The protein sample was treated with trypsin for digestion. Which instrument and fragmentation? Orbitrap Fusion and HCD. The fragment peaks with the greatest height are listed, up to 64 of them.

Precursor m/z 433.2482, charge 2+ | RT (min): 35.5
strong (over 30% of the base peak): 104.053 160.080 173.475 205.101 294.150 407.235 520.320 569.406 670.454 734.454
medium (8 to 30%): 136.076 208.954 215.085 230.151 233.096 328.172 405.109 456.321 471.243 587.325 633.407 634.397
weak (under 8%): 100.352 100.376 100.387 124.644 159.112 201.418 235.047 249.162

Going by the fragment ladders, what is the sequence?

Precursor m/z 433.2482 at 2+ works out to 864.482 Da neutral mass.

y series, C-terminal end first, starting from the mass of water plus a proton (19.018):
y2 294.150: +275.132 = tentatively F + Q, or K + M(+15.99), order unknown
y3 407.235: +113.085 = L/I
y4 520.320: +113.085 = L/I
y5 633.407: +113.087 = L/I
y6 734.454: +101.047 = T
Between the last y ion and the whole peptide (MH+): 131.04 = M

Reading, N- to C-terminus: MTLLL<gap 275.132> (unresolved stretches are given as masses). Each L may be isoleucine.

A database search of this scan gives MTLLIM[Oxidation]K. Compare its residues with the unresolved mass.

The gap of 275.132 is M[Oxidation]K, calculated 275.130.
Total: 864.481 Da calculated, 864.482 Da from the precursor.

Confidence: 99%
Peak identities: 104.053 Imm-M, 205.101 a2, 215.085 b2-18, 230.151 y2-64, 233.096 b2, 294.150 y2, 328.172 b3-18, 407.235 y3, 456.321 y4-64, 520.320 y4, 569.406 y5-64, 633.407 y5, 670.454 y6-64, 734.454 y6